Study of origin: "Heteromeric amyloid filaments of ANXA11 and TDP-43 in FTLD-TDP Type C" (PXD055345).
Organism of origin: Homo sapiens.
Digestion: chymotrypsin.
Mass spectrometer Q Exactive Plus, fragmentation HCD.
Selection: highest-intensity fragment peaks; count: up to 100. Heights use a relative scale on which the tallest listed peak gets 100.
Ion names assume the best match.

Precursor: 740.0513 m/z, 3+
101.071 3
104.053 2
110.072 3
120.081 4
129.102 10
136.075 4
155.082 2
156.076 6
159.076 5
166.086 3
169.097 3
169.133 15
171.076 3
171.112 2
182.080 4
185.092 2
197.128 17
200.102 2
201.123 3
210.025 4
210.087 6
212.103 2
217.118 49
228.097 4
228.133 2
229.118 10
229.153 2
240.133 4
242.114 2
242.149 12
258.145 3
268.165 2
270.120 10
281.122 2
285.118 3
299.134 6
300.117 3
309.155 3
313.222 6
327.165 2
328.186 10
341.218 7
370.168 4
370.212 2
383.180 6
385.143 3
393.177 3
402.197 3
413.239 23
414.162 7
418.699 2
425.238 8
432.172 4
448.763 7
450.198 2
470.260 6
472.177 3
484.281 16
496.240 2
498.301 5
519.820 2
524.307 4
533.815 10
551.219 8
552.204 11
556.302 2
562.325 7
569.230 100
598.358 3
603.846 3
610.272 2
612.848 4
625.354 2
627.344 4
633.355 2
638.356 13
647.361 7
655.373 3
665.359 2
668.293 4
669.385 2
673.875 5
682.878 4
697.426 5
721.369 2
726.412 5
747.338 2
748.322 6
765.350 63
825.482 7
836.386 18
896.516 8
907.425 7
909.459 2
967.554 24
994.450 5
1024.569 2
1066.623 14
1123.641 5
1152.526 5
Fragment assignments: 156.08 = y_1 +H, 270.12 = y_2 +N, 385.14 = y_3 +D, 472.18 = y_4 +S, 569.23 = y_5 +P, 285.12 = y_5(2+), 668.29 = y_6 +V, 765.35 = y_7 +P, 383.18 = y_7(2+), 836.39 = y_8 +A, 418.70 = y_8(2+), 907.43 = y_9 +A, 994.45 = y_10 +S, 1152.53 = y_12 +GT, 242.15 = b_3 +AGL, 341.22 = b_4 +V, 470.26 = b_5 +E, 598.36 = b_6 +K, 697.43 = b_7 +V, 825.48 = b_8 +Q, 896.52 = b_9 +A, 448.76 = b_9(2+), 967.55 = b_10 +A, 484.28 = b_10(2+), 1066.62 = b_11 +V, 533.82 = b_11(2+), 1123.64 = b_12 +G, 562.33 = b_12(2+), 612.85 = b_13(2+) +T, 551.22 = y_5-H2O, 552.20 = y_5-NH3, 747.34 = y_7-H2O, 748.32 = y_7-NH3, 603.85 = b_13-H2O(2+), 647.36 = b_14-H2O(2+), 682.88 = b_15-H2O(2+), 101.07 = a_2, 313.22 = a_4, 159.08 = int(GT), 169.10 = int(AP), 169.13 = int(PV-CO), 171.11 = int(GL), 185.09 = int(PS), 197.13 = int(PV), 200.10 = int(QA), 201.12 = int(VE-CO), 228.13 = int(VQ), 229.12 = int(VE), 240.13 = int(AAP), 258.15 = int(EK), 268.17 = int(APV), 300.12 = int(PSD), 327.17 = int(SAAP), 414.16 = int(PSDN), 496.24 = int(PVPSD), 110.07 = immonium H
Candidate: AGLVEKVQAAVGTSAAPVPSDNH
Posterior probability: 0.99
Chemical formula: C95H156N28O33
Error: -3.1 ppm
Explained intensity: 69%
Bond coverage: 20 of 22
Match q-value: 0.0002
Protein: Apolipoprotein E (APOE, P02649)
Order not fixed by the main ion series: A1-L3